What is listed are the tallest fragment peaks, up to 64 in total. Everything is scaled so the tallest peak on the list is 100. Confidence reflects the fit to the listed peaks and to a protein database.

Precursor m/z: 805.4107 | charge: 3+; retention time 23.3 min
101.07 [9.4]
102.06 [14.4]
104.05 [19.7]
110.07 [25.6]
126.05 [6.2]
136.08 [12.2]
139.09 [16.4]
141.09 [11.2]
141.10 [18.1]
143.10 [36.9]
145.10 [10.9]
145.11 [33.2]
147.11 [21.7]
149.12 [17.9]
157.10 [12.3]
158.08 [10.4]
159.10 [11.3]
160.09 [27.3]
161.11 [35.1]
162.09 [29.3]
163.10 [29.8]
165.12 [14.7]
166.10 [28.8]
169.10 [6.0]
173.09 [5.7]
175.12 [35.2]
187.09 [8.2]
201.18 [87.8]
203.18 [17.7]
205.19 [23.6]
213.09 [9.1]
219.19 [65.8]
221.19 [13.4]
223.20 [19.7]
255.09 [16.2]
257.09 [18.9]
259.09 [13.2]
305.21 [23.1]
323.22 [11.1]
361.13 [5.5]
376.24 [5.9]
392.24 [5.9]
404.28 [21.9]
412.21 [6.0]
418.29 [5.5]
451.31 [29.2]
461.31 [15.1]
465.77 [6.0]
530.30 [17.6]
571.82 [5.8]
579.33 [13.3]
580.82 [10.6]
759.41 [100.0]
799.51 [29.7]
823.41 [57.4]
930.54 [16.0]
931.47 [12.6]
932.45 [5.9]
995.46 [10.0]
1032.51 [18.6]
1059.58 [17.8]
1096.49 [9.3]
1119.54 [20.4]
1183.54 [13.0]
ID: (+304.21)-RPAVAMETASTGDPM(+15.99)SGLFR 0.99
Modifications: an iTRAQ 8-plex tag on the N-terminus and oxidation on M15 | Chemical formula: C95[13C]7H168N29[15N]O33S2 | Calculated mass: 2413.2037 Da | Mass error: +2.7 ppm | Bond coverage: 11 of 19 | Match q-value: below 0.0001 | Order not shown by the fragments: P2-A5, G12-D13, P14-M15, S16-F19
Assigned peaks: 175.12: y1 | 579.33: y5 | 823.41: y7 | 412.21: y7++ | 995.46: y9 | 1096.49: y10 | 1183.54: y11 | 461.31: b1 | 799.51: b5 | 930.54: b6 | 465.77: b6++ | 1059.58: b7 | 530.30: b7++ | 580.82: b8++ | 759.41: y7-CH4SO | 1032.51: y10-CH4SO | 1119.54: y11-CH4SO | 571.82: b8-H2O++ | 361.13: STGD internal | 102.06: E immonium | 104.05: M immonium | 305.21: cleaved tag

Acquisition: The analysed material came from Acanthochromis polyacanthus. Enzymatic digestion was performed using trypsin. Spectra from Q Exactive HF.